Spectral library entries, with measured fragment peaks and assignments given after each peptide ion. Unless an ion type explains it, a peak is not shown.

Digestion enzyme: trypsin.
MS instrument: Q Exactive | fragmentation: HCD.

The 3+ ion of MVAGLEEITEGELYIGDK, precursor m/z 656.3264
136.076 <100> imm(Y)
143.118 <32> internal VA-CO
147.113 <42> y1
171.113 <26> internal VA
187.071 <30> internal EG
187.144 <31> internal IT-CO
197.128 <26> internal IT-H2O
203.102 <24> internal TE-CO
203.121 <94> a2
215.139 <30> internal IT
228.134 <28> internal VAG
231.098 <29> internal TE
231.116 <33> b2
242.149 <20> internal AGL
243.133 <24> internal LE
249.159 <31> internal LY-CO
259.092 <19> internal EE
277.154 <19> internal LY
300.155 <43> internal GLE
319.161 <79> y3
371.191 <17> internal AGLE
432.245 <74> y4
595.308 <62> y5
601.302 <20> b6
708.391 <35> y6
730.340 <31> b7
894.455 <88> y8
1023.499 <35> y9
1124.546 <41> y10
Confidence in the match: near certain, 99%

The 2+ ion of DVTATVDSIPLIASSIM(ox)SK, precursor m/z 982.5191
173.092 <9> internal TA
187.108 <25> a2
201.123 <11> internal VT
211.144 <11> internal IP
215.102 <25> b2
298.139 <32> b3-H2O
316.150 <28> b3
324.227 <9> internal IPL
369.176 <27> b4-H2O
381.179 <16> y3
387.186 <14> b4
470.224 <37> b5-H2O
488.235 <22> b5
569.292 <24> b6-H2O
581.295 <10> y5
604.330 <9> y6-CH4SO
668.328 <16> y6
675.366 <11> y7-CH4SO
739.364 <23> y7
998.587 <53> y10-CH4SO
1062.586 <100> y10
1262.693 <13> y12
1313.733 <12> y13-CH4SO
1377.728 <24> y13
1476.801 <9> y14
Confidence in the match: near certain, 99%